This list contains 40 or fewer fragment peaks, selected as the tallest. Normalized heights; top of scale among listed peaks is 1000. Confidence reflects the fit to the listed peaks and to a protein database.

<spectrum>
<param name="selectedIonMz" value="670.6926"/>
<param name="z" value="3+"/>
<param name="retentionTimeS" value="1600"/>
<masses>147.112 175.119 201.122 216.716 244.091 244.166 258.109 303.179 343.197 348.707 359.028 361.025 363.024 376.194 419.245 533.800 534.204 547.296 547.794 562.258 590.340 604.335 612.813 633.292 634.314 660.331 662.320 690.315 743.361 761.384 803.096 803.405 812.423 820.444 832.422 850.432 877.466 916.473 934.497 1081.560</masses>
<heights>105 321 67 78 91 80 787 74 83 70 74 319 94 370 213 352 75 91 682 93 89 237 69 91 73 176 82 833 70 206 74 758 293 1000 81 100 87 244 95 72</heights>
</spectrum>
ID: AADLPHRPVHLLGAADSNR (prob. 0.99)
PTMs: none
Molecular formula: C86H140N30O26
Calculated mass: 2009.0555 Da
Mass error: +0.2 ppm
Matched intensity: 62%
Backbone bonds with an ion: 10 of 18
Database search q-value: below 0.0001
Protein match: Nonspecific lipid-transfer protein (FRAAL1689, Q0RQ34)
Taxon: Frankia alni
Annotated peaks:
820.444: y15^2
690.315: y7
258.109: b3
803.405: y8
547.794: b10^2
376.194: y3
175.119: y1
916.473: y9
604.335: b11^2
934.497: y17^2
562.258: y5
633.292: y6

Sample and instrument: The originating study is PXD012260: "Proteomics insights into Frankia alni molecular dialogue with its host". Origin (species): Frankia alni ACN14a. Sample details: strain: ACN14a. enzyme=trypsin. Which instrument? Q Exactive.